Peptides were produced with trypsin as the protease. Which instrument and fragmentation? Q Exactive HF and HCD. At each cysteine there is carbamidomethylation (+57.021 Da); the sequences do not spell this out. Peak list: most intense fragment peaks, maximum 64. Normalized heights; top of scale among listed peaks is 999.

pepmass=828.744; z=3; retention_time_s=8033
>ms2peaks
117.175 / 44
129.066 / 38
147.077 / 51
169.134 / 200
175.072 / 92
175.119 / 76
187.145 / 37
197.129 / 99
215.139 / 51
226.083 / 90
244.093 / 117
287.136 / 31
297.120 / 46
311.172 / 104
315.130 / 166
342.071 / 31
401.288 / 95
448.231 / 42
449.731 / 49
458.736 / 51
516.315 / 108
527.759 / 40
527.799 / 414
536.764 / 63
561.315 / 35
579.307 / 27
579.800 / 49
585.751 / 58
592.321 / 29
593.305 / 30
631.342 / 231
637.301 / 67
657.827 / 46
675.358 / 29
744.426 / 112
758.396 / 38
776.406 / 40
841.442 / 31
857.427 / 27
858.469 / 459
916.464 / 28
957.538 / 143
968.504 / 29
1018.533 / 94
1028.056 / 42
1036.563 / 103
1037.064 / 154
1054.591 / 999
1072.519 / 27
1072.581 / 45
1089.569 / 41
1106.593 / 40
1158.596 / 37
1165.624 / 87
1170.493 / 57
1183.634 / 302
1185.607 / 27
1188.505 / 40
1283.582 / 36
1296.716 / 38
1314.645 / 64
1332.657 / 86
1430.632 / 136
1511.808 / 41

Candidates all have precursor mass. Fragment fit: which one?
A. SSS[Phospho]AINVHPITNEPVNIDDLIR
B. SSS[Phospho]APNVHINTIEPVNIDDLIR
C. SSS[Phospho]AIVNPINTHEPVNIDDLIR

Answer: B
Matched fragment ions of the b and y series: 16 for A, 18 for B and 15 for C.

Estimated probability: 0.98
Assignments: a2 147.077 | internal-PV-28 169.134 | b2 175.072 | y1 175.119 | internal-TI-28 187.145 | internal-PV 197.129 | internal-TI 215.139 | b3-98 244.093 | internal-PNV 311.172 | b4-98 315.130 | b3 342.071 | y3 401.288 | internal-PNVH 448.231 | y4 516.315 | y9^2 527.799 | internal-PNVHI 561.315 | b11-18^2 585.751 | y10^2 592.321 | y5 631.342 | internal-PNVHIN 675.358 | y6 744.426 | y7-17 841.442 | y7 858.469 | y8 957.538 | y18-17^2 1028.056 | y18^2 1036.563 | y18^2 isotope 1037.064 | y9 1054.591 | y20-98^2 1106.593 | y10-18 1165.624 | b11-18 1170.493 | y10 1183.634 | b11 1188.505 | b12-18 1283.582 | y11 1296.716 | b13-98 1332.657 | b13 1430.632 | y13 1511.808